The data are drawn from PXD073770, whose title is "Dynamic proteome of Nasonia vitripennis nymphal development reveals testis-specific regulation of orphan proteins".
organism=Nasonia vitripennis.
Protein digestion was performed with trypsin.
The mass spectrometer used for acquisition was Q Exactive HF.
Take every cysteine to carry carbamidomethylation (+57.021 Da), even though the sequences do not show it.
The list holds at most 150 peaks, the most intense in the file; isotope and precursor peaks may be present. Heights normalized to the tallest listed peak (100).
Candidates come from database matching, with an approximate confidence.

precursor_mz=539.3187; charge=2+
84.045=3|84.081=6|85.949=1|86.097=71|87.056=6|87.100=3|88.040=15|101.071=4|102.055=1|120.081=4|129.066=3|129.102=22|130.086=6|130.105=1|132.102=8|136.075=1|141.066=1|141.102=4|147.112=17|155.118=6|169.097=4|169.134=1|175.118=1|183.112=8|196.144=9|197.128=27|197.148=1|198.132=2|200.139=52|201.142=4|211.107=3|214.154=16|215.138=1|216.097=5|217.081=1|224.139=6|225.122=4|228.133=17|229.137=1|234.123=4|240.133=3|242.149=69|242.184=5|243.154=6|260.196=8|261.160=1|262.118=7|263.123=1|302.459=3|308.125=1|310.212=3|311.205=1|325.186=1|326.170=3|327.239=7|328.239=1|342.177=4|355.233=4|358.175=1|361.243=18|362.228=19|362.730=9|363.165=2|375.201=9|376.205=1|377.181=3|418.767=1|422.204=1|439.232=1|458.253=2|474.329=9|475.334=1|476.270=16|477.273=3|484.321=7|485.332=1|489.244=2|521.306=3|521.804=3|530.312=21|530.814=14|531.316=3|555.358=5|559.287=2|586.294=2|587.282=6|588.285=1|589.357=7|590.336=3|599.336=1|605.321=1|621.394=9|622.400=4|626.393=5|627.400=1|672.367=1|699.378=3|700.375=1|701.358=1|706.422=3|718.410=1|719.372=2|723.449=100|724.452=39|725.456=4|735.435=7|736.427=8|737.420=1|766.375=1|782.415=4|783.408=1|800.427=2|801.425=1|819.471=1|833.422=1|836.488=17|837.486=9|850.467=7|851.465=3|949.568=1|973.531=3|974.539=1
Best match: QLTNFITLK
Confidence: 99%
Other candidates: none
Molecular formula: C50H84N12O14 | Error: -0.1 ppm | Cleavages seen: 8 of 8 | Measured neutral mass: 1076.623 Da
Interpreted peaks:
- immonium Q-NH3, 84.045
- immonium K-NH3, 84.081
- immonium L/I, 86.097
- immonium N, 87.056
- immonium L/I isotope, 87.100
- a1, 101.071
- immonium F, 120.081
- y1-H2O, 129.102
- y1-NH3, 130.086
- y1-H2O isotope, 130.105
- y1, 147.112
- a2, 214.154
- b2-H2O, 224.139
- b2-NH3, 225.122
- b2, 242.149
- y2-H2O, 242.184
- b2 isotope, 243.154
- y2, 260.196
- y5^2+, 311.205
- b3-H2O, 325.186
- b3-NH3, 326.170
- y3, 361.243
- TNF internal, 363.165
- NFI internal, 375.201
- NFI internal isotope, 376.205
- b4-H2O, 439.232
- y4, 474.329
- y4 isotope, 475.334
- p-H2O^2+, 530.312
- p-H2O^2+ isotope, 530.814
- p-H2O^2+ 2nd isotope, 531.316
- b5-H2O, 586.294
- b5-NH3, 587.282
- b5-NH3 isotope, 588.285
- y5, 621.394
- y5 isotope, 622.400
- b6-H2O, 699.378
- b6-H2O isotope, 700.375
- y6-NH3, 718.410
- y6, 735.435
- b7-H2O, 800.427
- b7-H2O isotope, 801.425
- y7, 836.488
- y7 isotope, 837.486
- y8, 949.568
Probably co-isolated: NLNFIKSEL (2+, m/z 539.30): y1 132.102, b2 228.133, b3 342.177, y4 476.270, b4 489.244, y5 589.357, y6 736.427, y7 850.467